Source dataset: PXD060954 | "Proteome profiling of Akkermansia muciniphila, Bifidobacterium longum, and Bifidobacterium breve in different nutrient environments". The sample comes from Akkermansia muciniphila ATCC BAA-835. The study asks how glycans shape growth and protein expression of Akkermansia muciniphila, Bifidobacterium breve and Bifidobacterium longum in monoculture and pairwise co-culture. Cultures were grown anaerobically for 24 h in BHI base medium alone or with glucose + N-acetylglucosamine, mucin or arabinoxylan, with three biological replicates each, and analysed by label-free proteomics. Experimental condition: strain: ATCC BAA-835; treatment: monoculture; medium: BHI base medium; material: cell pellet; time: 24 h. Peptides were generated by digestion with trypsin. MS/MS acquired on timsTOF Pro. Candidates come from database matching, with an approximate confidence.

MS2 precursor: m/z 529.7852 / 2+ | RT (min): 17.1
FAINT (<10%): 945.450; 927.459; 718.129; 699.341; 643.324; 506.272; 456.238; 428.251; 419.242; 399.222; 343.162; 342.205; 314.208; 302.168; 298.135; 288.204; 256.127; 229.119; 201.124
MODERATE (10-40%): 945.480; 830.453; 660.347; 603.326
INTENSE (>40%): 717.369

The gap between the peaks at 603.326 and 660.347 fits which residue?
Difference 57.021, in line with glycine (G) (residue mass 57.021).

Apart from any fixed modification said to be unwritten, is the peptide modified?
Negative.

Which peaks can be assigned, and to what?
y7 at 717.369 | y8 at 830.453 | y6 at 660.347 | y9 at 945.480 | y5 at 603.326 | b2 at 229.119 | y4 at 506.272 | internal DIGG at 343.162 | y2 at 288.204 | b3 at 342.205 | b4 at 399.222 | a2 at 201.124 | y3 at 419.242 | y6-NH3 at 643.324 | y5²⁺ at 302.168 | a3 at 314.208

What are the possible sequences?
IDIGGPSMLR
Estimated probability: 99%
Lower-ranked matches: none in contention

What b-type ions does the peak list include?
b2, b3 and b4.

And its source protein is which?
Bifunctional purine biosynthesis protein PurH (purH, B2URE6), residues 124 to 133.

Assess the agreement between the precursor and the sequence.
The deviation from the calculated m/z of 529.7868 is -3.0 ppm.

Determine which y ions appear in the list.
y2, y3, y4, y5, y6, y7, y8 and y9.